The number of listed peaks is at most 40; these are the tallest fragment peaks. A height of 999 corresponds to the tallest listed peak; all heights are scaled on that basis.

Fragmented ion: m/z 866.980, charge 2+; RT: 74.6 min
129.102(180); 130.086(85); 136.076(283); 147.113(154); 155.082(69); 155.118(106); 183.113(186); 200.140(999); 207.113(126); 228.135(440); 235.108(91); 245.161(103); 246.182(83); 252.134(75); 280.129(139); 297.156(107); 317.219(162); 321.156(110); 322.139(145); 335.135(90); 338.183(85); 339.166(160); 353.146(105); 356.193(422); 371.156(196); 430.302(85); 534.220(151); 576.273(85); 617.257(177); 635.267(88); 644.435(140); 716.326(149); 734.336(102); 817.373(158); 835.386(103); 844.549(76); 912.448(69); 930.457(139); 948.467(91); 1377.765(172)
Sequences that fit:
1) NLQPGSEYTVTLIAVK | high, 99%
PTMs: none | Intensity explained: 62% | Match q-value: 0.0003 | Measured neutral mass: 1731.945 Da
Annotated peaks: y1-H2O = 129.102, y1-NH3 = 130.086, imm Y = 136.076, y1 = 147.113, int. PG = 155.082, a2 = 200.140, b2 = 228.135, y2 = 246.182, y3 = 317.219, b3-H2O = 338.183, b3-NH3 = 339.166, b3 = 356.193, int. PGSE = 371.156, y4 = 430.302, int. PGSEY = 534.220, int. PGSEYT = 635.267, y6 = 644.435, y8 = 844.549, y13 = 1377.765

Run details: Peptides were generated by digestion with trypsin. Setup: Q Exactive, HCD.